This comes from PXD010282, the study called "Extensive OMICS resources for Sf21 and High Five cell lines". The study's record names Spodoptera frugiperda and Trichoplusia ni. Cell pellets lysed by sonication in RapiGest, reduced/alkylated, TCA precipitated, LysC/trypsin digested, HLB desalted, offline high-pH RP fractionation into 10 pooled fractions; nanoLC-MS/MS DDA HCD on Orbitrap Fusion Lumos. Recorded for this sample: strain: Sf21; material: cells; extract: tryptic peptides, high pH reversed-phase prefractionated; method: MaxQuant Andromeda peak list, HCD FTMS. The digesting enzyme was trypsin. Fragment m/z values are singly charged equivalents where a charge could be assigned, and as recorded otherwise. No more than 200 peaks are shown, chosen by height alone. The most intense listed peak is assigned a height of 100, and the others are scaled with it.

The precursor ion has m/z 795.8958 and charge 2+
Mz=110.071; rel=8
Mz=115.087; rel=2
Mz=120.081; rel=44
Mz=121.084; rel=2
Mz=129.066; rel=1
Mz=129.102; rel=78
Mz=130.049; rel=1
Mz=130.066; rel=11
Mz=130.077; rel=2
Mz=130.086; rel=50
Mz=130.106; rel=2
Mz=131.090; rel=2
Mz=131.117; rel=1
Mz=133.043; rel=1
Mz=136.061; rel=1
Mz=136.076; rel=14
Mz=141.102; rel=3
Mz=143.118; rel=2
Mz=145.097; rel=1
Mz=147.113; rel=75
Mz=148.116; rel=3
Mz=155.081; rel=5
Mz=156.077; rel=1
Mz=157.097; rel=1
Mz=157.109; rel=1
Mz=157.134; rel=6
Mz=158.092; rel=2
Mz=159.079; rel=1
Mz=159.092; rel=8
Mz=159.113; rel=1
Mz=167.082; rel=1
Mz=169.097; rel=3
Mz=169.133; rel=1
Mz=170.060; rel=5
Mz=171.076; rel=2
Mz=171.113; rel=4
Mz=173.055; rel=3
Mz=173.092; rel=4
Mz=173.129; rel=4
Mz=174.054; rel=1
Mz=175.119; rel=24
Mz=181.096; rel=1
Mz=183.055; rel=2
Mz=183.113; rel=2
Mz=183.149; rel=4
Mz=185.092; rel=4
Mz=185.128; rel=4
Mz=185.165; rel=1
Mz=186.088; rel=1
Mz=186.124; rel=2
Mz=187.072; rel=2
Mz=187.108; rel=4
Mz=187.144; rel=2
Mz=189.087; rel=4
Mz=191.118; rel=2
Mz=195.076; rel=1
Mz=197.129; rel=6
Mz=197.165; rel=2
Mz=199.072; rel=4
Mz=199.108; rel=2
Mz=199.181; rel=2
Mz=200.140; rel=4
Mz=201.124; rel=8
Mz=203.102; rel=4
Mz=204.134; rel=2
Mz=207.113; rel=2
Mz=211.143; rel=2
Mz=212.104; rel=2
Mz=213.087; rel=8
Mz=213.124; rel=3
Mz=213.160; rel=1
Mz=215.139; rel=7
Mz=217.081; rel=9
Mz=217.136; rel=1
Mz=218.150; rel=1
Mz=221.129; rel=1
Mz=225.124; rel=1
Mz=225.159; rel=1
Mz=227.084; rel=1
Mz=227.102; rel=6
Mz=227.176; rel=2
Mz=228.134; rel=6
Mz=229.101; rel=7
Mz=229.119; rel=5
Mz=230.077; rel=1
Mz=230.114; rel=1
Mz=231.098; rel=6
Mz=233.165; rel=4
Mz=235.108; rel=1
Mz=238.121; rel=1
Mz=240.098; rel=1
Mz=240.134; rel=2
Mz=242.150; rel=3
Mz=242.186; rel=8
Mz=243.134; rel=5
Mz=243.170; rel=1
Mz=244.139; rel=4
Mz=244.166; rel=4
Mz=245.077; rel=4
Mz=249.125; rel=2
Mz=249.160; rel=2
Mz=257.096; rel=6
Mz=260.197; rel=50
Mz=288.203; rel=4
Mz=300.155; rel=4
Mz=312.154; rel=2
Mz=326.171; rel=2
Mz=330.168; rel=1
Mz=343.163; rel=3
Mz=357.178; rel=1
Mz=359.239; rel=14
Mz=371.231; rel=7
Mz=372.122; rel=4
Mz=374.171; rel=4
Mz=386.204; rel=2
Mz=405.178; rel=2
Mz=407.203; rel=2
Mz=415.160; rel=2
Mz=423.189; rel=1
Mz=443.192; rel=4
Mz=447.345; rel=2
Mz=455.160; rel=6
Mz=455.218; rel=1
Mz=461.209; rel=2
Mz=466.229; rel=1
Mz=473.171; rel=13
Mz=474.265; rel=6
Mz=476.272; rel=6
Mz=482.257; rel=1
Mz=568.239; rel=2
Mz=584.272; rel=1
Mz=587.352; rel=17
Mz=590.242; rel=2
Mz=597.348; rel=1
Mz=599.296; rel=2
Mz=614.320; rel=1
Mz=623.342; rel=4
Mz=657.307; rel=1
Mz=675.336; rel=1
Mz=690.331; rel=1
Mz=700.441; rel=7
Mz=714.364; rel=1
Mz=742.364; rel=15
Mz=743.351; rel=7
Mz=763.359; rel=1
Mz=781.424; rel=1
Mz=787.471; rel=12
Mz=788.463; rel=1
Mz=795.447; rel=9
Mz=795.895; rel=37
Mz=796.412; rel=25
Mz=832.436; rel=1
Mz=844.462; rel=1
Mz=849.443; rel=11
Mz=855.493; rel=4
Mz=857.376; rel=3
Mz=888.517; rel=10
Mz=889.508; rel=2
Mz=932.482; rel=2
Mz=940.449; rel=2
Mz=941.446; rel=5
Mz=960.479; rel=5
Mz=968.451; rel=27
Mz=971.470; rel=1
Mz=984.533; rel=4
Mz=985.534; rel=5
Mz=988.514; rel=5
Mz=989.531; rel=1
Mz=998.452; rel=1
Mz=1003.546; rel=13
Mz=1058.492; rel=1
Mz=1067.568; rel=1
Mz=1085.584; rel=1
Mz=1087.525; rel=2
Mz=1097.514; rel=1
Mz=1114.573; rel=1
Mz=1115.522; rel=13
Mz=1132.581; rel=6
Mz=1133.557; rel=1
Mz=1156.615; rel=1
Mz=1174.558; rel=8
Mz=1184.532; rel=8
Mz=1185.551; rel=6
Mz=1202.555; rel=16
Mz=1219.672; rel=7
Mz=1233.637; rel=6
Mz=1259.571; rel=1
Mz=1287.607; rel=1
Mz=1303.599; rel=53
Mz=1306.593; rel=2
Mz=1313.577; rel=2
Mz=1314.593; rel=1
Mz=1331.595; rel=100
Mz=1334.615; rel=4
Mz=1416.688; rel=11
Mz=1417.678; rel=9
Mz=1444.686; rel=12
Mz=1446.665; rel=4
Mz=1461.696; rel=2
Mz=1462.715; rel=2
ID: C[Pyro-carbamidomethyl]LDTLRPEFSELK
Match confidence: moderate
Neutral mass: 1589.777 Da
Annotated peaks: 147.113 y1 +K, 260.197 y2 +L, 476.272 y4 +SE, 623.342 y5 +F, 849.443 y7 +PE, 1219.672 y10 +TLR, 257.096 b2 +C[Pyro-carbamidomethyl]L, 372.122 b3 +D, 473.171 b4 +T, 968.451 b8, 1115.522 b9 +F, 1202.555 b10 +S, 1331.595 b11 +E, 1444.686 b12 +L, 129.102 y1-H2O, 130.086 y1-NH3, 242.186 y2-H2O, 243.170 y2-NH3, 371.231 y3-H2O, 988.514 y8-NH3, 455.160 b4-H2O, 568.239 b5-H2O, 1097.514 b9-H2O, 1184.532 b10-H2O, 1313.577 b11-H2O, 229.101 a2, 1087.525 a9, 1174.558 a10, 1303.599 a11, 1416.688 a12, 795.895 precursor 2+, 187.144 TL-CO internal, 189.087 DT-CO internal, 197.129 TL-H2O internal, 199.072 DT-H2O internal, 199.108 PE-CO internal, 201.124 LD-CO internal, 207.113 FS-CO internal, 215.139 TL internal, 217.081 DT internal, 225.124 EL-H2O internal, 227.102 PE internal, 229.119 LD internal, 235.108 FS internal, 243.134 EL internal, 312.154 LDT-H2O internal, 330.168 LDT internal, 374.171 PEF internal, 120.081 immonium F, 121.084 immonium F iso1, 131.090 y1-NH3 iso1, 148.116 y1 iso1